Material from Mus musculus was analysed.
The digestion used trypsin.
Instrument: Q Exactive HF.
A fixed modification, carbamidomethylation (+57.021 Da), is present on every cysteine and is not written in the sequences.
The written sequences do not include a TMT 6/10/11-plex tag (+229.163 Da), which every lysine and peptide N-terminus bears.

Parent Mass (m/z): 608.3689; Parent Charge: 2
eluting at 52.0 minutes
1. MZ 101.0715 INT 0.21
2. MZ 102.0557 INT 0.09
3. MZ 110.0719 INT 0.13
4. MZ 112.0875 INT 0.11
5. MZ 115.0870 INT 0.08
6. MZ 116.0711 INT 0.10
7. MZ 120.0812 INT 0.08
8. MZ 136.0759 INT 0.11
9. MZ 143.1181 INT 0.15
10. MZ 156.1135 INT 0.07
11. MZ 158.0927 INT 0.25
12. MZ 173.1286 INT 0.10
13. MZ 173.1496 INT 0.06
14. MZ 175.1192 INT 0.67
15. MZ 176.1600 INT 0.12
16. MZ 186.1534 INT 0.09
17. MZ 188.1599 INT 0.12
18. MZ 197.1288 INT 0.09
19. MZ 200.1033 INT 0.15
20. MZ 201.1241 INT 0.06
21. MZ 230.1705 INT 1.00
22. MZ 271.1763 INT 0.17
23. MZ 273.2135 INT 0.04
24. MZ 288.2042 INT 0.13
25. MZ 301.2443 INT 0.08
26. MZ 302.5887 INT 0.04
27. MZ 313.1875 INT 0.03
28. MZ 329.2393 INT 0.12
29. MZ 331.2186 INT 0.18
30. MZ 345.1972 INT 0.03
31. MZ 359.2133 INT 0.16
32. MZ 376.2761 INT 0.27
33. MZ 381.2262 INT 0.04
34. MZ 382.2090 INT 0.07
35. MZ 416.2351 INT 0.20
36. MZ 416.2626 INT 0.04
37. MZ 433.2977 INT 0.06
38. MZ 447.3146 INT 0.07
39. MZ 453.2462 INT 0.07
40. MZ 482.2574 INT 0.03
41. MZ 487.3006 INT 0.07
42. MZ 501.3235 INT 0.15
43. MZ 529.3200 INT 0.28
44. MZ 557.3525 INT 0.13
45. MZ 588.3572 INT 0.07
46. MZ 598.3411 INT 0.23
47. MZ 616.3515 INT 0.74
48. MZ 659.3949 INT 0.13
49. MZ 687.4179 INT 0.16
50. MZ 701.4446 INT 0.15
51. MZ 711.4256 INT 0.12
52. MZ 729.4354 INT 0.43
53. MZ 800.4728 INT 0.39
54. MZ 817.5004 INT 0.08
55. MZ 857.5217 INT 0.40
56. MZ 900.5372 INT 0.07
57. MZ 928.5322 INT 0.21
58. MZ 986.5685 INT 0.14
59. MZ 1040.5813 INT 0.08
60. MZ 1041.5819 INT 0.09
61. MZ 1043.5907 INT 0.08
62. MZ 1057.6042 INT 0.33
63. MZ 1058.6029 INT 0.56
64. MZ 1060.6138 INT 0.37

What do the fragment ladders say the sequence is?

The precursor appears at m/z 608.3689 with charge 2+; its neutral mass is 1214.723 Da.

The y ions, taken from the C-terminus, build up from water plus a proton (19.018):
y1 175.1192: +156.1014 = R
y2 288.2042: +113.0850 = L/I
y3 416.2626: +128.0584 = Q
y4 487.3006: +71.0380 = A
y6 687.4179: +200.1173 = a gap that could be L/I + S, or T + V
y8 857.5217: +170.1038 = a gap that could be A + V, or G + L/I
Subtract the last y ion from the whole peptide (MH+): 358.21 = E with the terminal +229.16

b ladder, read from the N-terminal end, beginning with a proton (1.007):
b1 359.2133: +358.2060 = E with the terminal +229.16
b2 416.2351: +57.0218 = G
b3 529.3200: +113.0849 = L/I
b4 616.3515: +87.0315 = S
b5 729.4354: +113.0839 = L/I
b6 800.4728: +71.0374 = A
b7 928.5322: +128.0594 = Q
From the final b ion to the whole peptide (MH+ minus water): 269.19 = a gap that could be L/I + R

Calculated mass 1214.719 Da; matched peptide EGISIAQIR. The masses do not tell L from I, so that choice is not read from the ladders.

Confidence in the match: almost certain
Ion assignments: tag ion = 230.1705, b4 = 616.3515, y1 = 175.1192, b5 = 729.4354, y8 = 857.5217, b6 = 800.4728, b3 = 529.3200, y1-NH3 = 158.0927, b4-H2O = 598.3411, b7 = 928.5322, imm. Q = 101.0715, b2 = 416.2351, a1 = 331.2186, y2-NH3 = 271.1763, b1 = 359.2133, y6 = 687.4179, internal-AQ = 200.1033, a5 = 701.4446, a3 = 501.3235, y2 = 288.2042, b5-H2O = 711.4256, imm. R-NH3 = 112.0875, internal-IS-CO = 173.1286, imm. E = 102.0557, y4 = 487.3006, a4 = 588.3572, a7 = 900.5372, internal-IS = 201.1241, y3 = 416.2626, internal-IAQ = 313.1875